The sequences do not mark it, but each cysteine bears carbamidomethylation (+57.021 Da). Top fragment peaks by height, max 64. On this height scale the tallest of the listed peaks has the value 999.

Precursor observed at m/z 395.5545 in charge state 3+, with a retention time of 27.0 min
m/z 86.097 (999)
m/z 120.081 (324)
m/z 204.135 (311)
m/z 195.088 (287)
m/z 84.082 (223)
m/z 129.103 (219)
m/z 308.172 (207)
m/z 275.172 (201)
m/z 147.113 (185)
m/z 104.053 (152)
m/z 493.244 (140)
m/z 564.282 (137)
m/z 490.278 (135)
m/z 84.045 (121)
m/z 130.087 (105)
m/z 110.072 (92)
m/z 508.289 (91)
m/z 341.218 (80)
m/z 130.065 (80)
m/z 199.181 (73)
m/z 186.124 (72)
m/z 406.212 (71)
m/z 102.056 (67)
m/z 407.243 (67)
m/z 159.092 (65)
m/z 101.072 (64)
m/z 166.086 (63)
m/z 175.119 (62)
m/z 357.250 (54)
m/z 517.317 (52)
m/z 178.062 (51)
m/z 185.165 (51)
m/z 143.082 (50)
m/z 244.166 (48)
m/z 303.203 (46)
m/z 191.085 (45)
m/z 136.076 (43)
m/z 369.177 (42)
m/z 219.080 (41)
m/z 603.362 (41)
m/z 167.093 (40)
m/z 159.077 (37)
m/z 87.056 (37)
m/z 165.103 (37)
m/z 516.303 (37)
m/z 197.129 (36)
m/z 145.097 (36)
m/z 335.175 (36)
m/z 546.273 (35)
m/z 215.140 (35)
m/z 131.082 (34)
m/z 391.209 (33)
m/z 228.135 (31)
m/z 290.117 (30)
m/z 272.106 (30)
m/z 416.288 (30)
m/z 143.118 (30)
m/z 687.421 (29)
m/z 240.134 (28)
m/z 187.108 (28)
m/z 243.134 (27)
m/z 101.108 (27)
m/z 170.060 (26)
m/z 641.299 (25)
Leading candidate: GHIVTIASMAGK
How sure: 0.60
Lower-ranked matches: GHLVTIASMAGK [0.35]
Observed mass: 1183.642 Da
Fragment assignments (top candidate):
m/z 86.097 (999) immonium L/I
m/z 120.081 (324) ?
m/z 204.135 (311) y2
m/z 195.088 (287) b2
m/z 84.082 (223) immonium K-NH3
m/z 129.103 (219) y1-H2O
m/z 308.172 (207) b3
m/z 275.172 (201) y3
m/z 147.113 (185) y1
m/z 104.053 (152) immonium M
m/z 493.244 (140) y5
m/z 564.282 (137) y6
m/z 490.278 (135) b5-H2O
m/z 84.045 (121) ?
m/z 130.087 (105) y1-NH3
m/z 110.072 (92) immonium H
m/z 508.289 (91) b5
m/z 341.218 (80) ?
m/z 130.065 (80) ?
m/z 199.181 (73) ?
m/z 186.124 (72) y2-H2O
m/z 406.212 (71) y4
m/z 102.056 (67) ?
m/z 407.243 (67) b4
m/z 159.092 (65) ?
m/z 101.072 (64) ?
m/z 166.086 (63) ?
m/z 175.119 (62) ?
m/z 357.250 (54) ?
m/z 517.317 (52) ?
m/z 178.062 (51) ?
m/z 185.165 (51) ?
m/z 143.082 (50) ?
m/z 244.166 (48) ?
m/z 303.203 (46) ?
m/z 191.085 (45) int(SM-CO)
m/z 136.076 (43) ?
m/z 369.177 (42) ?
m/z 219.080 (41) int(SM)
m/z 603.362 (41) b6-H2O
m/z 167.093 (40) a2
m/z 159.077 (37) int(AS)
m/z 87.056 (37) ?
m/z 165.103 (37) ?
m/z 516.303 (37) ?
m/z 197.129 (36) int(TI-H2O)
m/z 145.097 (36) ?
m/z 335.175 (36) ?
m/z 546.273 (35) y6-H2O
m/z 215.140 (35) int(TI)
m/z 131.082 (34) int(AS-CO)
m/z 391.209 (33) ?
m/z 228.135 (31) ?
m/z 290.117 (30) int(ASM)
m/z 272.106 (30) int(ASM-H2O)
m/z 416.288 (30) ?
m/z 143.118 (30) ?
m/z 687.421 (29) ?
m/z 240.134 (28) ?
m/z 187.108 (28) y2-NH3
m/z 243.134 (27) ?
m/z 101.108 (27) immonium K
m/z 170.060 (26) ?
m/z 641.299 (25) ?

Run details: Digestion enzyme: trypsin. Acquired with HCD fragmentation.